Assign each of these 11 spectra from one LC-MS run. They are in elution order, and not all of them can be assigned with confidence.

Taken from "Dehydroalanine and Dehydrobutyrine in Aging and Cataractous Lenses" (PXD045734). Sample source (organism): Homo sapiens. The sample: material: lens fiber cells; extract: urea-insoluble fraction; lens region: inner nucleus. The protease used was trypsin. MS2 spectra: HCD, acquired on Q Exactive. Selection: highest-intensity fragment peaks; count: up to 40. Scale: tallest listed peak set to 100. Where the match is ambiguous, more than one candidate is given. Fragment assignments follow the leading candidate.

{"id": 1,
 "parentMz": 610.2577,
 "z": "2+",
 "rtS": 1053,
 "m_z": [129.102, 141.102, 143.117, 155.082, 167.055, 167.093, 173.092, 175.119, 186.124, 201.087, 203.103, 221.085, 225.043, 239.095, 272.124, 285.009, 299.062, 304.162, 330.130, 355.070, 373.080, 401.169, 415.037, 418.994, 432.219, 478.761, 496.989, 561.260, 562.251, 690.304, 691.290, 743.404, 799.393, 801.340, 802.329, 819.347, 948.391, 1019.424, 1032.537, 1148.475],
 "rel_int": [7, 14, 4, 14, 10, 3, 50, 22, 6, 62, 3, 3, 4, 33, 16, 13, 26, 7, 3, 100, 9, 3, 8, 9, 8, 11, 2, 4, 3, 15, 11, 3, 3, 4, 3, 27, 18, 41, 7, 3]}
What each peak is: {"175.12": "y1 +R", "304.16": "y2 +E", "432.22": "y3 +Q", "561.26": "y4 +E", "690.30": "y5 +E", "819.35": "y6 +Q[Deamidated]", "948.39": "y7 +E", "1019.42": "y8 +A", "1148.48": "y9 +Q[Deamidated]", "201.09": "b2 +AQ[Deamidated]", "272.12": "b3 +A", "401.17": "b4 +E", "801.34": "y6-18", "802.33": "y6-17", "173.09": "a2", "330.13": "internal Q[Deamidated]AE"}
Shortlist: {"AQ[Deamidated]AEQ[Deamidated]EEQER": "confident, 98%"}
Formula: C47H74N14O24
Intensity explained: 48%
Protein's organism: Homo sapiens

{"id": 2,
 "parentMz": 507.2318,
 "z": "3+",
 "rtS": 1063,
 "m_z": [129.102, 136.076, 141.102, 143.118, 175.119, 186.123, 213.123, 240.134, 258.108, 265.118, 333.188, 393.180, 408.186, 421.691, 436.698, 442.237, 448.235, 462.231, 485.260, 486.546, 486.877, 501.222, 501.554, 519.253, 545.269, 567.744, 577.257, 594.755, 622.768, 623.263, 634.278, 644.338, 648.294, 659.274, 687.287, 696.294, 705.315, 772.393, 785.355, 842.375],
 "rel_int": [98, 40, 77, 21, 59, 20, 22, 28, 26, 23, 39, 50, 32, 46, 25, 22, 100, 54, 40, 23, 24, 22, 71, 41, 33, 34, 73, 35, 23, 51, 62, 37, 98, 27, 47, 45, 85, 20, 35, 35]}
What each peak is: {"175.12": "y1 +R", "333.19": "y3 +AS", "519.25": "y4 +E[Carbamidomethyl]", "634.28": "y5 +D", "705.32": "y6 +A", "842.38": "y7 +H", "421.69": "y7^2+", "567.74": "y9^2+ +YE", "696.29": "y11^2+ +EQ", "408.19": "b6^2+", "501.22": "b8^2+ +AD", "622.77": "y10-18^2+", "623.26": "y10-17^2+", "687.29": "y11-18^2+", "240.13": "b2-18", "501.55": "parent-17^3+", "258.11": "internal EQ", "136.08": "immonium Y"}
Shortlist: {"KEQYEHADE[Carbamidomethyl]ASR": "unlikely, 30%", "KEQYEH[Carbamidomethyl]ADEASR": "unlikely, 30%", "KEQYE[Carbamidomethyl]HADEASR": "unlikely, 5%"}
The fragments leave the site open.

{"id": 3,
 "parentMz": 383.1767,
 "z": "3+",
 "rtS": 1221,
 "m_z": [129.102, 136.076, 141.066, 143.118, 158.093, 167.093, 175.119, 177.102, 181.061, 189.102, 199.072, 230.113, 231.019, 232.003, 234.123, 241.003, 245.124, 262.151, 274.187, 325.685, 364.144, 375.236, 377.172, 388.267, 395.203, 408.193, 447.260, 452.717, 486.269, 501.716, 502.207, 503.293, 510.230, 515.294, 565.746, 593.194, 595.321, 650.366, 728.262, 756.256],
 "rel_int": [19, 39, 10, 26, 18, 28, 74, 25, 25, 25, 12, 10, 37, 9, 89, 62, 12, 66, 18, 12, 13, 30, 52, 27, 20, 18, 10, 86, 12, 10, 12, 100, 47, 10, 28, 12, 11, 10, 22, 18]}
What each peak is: {"175.12": "y1 +R", "262.15": "y2 +S", "375.24": "y3 +I", "595.32": "y5 +GY", "395.20": "y6^2+ +H[Carbamidomethyl]", "452.72": "y7^2+ +D", "510.23": "y8^2+ +D", "158.09": "y1-17", "245.12": "y2-17", "501.72": "y8-17^2+", "593.19": "b5-17", "756.26": "b6-17", "377.17": "parent-18^3+", "136.08": "immonium Y"}
Shortlist: {"QDDH[Carbamidomethyl]GYISR": "likely, 75%"}

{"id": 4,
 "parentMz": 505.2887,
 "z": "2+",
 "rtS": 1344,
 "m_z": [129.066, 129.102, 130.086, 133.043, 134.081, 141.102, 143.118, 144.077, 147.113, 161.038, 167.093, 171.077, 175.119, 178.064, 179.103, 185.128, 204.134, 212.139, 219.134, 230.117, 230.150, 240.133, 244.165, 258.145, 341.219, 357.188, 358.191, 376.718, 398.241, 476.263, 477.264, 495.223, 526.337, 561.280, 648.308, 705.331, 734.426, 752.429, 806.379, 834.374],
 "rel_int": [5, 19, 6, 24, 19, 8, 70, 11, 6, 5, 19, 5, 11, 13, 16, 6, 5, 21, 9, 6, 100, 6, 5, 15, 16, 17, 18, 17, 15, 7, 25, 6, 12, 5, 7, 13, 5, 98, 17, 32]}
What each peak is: {"147.11": "y1 +K", "244.17": "y2 +P", "341.22": "y3 +P", "398.24": "y4 +G", "526.34": "y5 +K", "752.43": "y7 +PE", "376.72": "y7^2+", "258.15": "b2 +[Carbamidomethyl]-SL", "129.10": "y1-18", "130.09": "y1-17", "734.43": "y7-18", "240.13": "b2-18", "230.15": "a2"}
Shortlist: {"[Carbamidomethyl]-SLPEKGPPK": "possible, 60%"}

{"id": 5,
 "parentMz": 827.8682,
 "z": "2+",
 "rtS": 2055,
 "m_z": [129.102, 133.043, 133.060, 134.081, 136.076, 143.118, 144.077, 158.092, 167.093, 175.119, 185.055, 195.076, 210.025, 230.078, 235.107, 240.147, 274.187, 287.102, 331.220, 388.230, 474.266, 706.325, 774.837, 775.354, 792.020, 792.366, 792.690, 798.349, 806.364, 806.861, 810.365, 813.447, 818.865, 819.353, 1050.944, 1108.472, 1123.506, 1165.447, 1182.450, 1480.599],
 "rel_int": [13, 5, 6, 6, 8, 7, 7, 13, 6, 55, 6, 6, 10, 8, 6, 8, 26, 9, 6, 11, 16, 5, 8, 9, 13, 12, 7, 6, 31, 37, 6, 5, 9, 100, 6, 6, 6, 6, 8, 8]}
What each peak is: {"175.12": "y1 +R", "474.27": "y4 +LAD", "1108.47": "y10", "1480.60": "b13", "158.09": "y1-17", "818.87": "parent-18^2+", "819.35": "parent-17^2+", "133.04": "immonium C(cam)"}
Shortlist: {"[Carbamyl]-RAEFSGEC[Carbamidomethyl]SNLADR": "unlikely, 35%"}

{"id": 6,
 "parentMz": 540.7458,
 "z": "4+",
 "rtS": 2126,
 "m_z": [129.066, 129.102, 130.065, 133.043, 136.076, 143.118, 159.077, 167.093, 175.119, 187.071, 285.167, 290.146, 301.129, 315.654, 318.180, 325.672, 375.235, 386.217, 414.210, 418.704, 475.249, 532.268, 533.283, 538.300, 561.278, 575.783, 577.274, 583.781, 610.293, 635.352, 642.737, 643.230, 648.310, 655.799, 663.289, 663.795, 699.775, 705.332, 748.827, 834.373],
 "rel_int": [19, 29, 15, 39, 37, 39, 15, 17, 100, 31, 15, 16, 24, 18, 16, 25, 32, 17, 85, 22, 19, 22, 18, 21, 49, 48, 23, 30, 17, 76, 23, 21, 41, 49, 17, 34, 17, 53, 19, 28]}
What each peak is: {"175.12": "y1 +R", "375.24": "y3 +LS", "538.30": "y4 +Y", "635.35": "y5 +P", "318.18": "y5^2+", "301.13": "b2 +HY", "642.74": "b10^2+", "133.04": "immonium C(cam)", "136.08": "immonium Y"}
Shortlist: {"HYEC[Carbamidomethyl]SSDH[Carbamidomethyl]PNLQPYLSR": "unlikely, 20%", "[Carbamidomethyl]-HYEC[Carbamidomethyl]SSDHPNLQPYLSR": "unlikely, 5%"}
The fragments leave the site open.

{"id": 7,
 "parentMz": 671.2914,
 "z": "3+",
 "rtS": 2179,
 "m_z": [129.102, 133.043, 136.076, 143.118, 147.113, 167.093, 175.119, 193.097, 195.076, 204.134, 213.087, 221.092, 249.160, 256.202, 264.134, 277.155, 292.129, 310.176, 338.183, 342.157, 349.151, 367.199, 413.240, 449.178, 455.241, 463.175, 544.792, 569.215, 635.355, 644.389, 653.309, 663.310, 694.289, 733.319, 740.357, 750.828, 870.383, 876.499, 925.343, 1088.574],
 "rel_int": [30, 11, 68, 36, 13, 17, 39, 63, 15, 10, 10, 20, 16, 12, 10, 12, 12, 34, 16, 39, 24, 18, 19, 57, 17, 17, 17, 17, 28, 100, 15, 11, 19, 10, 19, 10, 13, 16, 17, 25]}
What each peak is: {"147.11": "y1 +K", "310.18": "y2 +Y", "733.32": "y6", "870.38": "y7 +H", "694.29": "y11^2+", "750.83": "y12^2+ +I", "221.09": "b2 +GY", "349.15": "b3 +Q", "129.10": "y1-18", "193.10": "a2", "133.04": "immonium C(cam)", "136.08": "immonium Y"}
Shortlist: {"GYQYILEC[Carbamidomethyl]DHH[Carbamidomethyl]GGDYK": "possible, 55%", "GYQYILEC[Carbamidomethyl]DHHGGD[Carbamidomethyl]YK": "unlikely, 10%", "GYQYILEC[Carbamidomethyl]DH[Carbamidomethyl]HGGDYK": "unlikely, 5%"}
The fragments leave the site open.

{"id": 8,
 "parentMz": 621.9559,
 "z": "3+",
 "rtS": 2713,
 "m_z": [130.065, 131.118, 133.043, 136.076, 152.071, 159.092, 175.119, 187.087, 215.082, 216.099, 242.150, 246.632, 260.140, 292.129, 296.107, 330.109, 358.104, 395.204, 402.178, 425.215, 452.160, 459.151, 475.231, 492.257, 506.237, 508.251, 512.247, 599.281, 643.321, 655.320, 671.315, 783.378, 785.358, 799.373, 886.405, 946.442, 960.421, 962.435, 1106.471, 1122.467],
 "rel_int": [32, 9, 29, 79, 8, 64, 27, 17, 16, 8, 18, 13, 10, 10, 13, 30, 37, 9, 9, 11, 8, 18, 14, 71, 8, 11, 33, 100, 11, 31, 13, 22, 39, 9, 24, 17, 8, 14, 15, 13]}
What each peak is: no ion series assigned
Shortlist: no reliable match

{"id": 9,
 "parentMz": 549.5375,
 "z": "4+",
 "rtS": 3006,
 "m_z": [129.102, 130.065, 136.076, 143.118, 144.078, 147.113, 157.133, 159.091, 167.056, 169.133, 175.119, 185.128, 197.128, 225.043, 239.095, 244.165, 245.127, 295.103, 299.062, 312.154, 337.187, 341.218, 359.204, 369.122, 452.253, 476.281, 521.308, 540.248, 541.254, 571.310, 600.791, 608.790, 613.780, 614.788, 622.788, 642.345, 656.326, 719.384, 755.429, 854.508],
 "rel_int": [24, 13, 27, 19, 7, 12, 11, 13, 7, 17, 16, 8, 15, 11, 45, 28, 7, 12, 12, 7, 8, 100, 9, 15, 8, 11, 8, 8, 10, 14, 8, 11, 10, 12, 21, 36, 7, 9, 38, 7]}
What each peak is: {"147.11": "y1 +K", "244.17": "y2 +P", "341.22": "y3 +P", "571.31": "y5 +TE", "642.35": "y6 +A", "755.43": "y7 +L", "476.28": "y9^2+ +PV", "622.79": "b10^2+", "129.10": "y1-18", "452.25": "y4-18", "613.78": "b10-18^2+", "157.13": "internal LA-28", "169.13": "internal PV-28", "185.13": "internal LA", "197.13": "internal PV", "245.13": "internal FP", "159.09": "immonium W"}
Shortlist: {"DKQWH[Oxidation]LEGSFPVLATEPPK": "unlikely, 25%", "DKQW[Oxidation]HLEGSFPVLATEPPK": "unlikely, 25%", "DKQWHLEGSFP[Oxidation]VLATEPPK": "unlikely, 10%"}
The fragments leave the site open.

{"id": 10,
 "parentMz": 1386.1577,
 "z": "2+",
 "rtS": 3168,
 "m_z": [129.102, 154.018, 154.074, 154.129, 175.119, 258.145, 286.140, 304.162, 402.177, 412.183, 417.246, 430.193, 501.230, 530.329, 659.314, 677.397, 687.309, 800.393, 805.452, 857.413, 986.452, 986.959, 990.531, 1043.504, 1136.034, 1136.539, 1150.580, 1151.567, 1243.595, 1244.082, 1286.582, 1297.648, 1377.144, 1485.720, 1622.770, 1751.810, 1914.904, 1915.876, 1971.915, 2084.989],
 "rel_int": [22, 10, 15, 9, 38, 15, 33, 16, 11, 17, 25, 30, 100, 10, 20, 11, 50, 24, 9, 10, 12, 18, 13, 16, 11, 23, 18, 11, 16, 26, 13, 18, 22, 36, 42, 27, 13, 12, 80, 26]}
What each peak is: {"175.12": "y1 +R", "304.16": "y2 +E", "417.25": "y3 +L", "530.33": "y4 +I", "677.40": "y5 +F", "805.45": "y6 +Q", "990.53": "y8 +GQ", "1150.58": "y9 +C[Carbamidomethyl]", "1297.65": "y10 +F", "1485.72": "y12 +TS", "1622.77": "y13 +H", "1751.81": "y14 +E", "1971.92": "y16 +GY", "986.45": "y16^2+", "2084.99": "y17 +I", "1136.03": "y18^2+ +W", "1243.60": "y21^2+ +SGA", "286.14": "b2 +[Carbamidomethyl]-VE", "430.19": "b4 +SG", "501.23": "b5 +A", "687.31": "b6 +W", "800.39": "b7 +I", "857.41": "b8 +G", "1286.58": "b11 +YEH", "412.18": "b4-18", "129.10": "a1", "258.15": "a2", "659.31": "a6", "1377.14": "parent-18^2+", "402.18": "internal SGAW", "986.96": "y16^2+ isotope", "1136.54": "y18^2+ isotope"}
Shortlist: {"[Carbamidomethyl]-VESGAWIGYEHTSFC[Carbamidomethyl]GQQFILER": "likely, 75%"}

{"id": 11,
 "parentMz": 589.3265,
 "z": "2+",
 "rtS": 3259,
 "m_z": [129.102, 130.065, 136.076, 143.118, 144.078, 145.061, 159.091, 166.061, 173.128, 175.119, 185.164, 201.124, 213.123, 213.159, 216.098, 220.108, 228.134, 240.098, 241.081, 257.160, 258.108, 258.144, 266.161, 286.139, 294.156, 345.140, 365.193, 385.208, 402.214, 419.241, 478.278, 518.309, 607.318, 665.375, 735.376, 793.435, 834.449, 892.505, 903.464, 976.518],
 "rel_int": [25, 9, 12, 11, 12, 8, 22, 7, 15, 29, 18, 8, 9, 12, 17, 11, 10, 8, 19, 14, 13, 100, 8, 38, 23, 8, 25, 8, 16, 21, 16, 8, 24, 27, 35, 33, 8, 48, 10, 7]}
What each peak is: {"175.12": "y1 +R", "419.24": "y3 +PF", "518.31": "y4 +V", "665.38": "y5 +F", "793.44": "y6 +Q", "892.51": "y7 +V", "286.14": "b2 +[Carbamidomethyl]-DI", "385.21": "b3 +V", "402.21": "y3-17", "145.06": "a1", "258.14": "a2", "185.16": "internal IV-28", "213.16": "internal IV", "228.13": "internal VQ"}
Shortlist: {"[Carbamidomethyl]-DIVQFVPFR": "possible, 50%", "D[Carbamidomethyl]IVQFVPFR": "unlikely, 15%"}
The fragments leave the site open.